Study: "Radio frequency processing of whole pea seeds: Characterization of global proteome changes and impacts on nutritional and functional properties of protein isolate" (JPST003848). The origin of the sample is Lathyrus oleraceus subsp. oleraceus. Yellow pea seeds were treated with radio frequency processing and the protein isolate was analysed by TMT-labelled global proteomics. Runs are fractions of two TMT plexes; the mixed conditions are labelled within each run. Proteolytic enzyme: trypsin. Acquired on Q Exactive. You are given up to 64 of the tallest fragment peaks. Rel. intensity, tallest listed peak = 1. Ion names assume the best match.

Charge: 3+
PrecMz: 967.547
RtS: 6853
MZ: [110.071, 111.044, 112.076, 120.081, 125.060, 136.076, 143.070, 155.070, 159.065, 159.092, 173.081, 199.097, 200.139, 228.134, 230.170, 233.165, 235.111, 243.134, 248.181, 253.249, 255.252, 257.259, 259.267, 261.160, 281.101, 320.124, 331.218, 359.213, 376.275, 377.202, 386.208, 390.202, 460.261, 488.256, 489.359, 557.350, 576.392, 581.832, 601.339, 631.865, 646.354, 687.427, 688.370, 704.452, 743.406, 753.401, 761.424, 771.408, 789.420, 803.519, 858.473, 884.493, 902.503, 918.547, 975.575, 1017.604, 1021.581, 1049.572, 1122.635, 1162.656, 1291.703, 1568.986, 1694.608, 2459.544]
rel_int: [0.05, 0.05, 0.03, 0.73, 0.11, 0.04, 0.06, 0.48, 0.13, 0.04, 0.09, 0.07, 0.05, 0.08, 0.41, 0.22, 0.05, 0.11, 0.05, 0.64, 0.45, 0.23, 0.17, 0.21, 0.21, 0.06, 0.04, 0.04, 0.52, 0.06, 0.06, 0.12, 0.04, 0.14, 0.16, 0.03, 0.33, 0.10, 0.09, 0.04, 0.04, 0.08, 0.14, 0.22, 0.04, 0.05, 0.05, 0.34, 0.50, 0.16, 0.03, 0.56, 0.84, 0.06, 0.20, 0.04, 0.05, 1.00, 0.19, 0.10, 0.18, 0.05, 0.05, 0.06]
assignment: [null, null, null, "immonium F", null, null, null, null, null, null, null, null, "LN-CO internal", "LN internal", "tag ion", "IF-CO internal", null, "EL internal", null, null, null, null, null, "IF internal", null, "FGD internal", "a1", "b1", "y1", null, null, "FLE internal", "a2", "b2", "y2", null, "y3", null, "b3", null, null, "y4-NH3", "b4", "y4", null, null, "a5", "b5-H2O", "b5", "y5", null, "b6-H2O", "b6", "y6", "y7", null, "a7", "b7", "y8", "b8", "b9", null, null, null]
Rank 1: [+229.1629]-EELSTIFLEFLNLFGDVQSIK[+229.1629] (99%)
Monoisotopic mass: 2899.5989 Da | Matched intensity: 69% | Backbone bonds with an ion: 17 of 20 | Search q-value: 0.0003 | Measured neutral mass: 2899.619 Da | Residues whose order the peaks leave open: F10-L13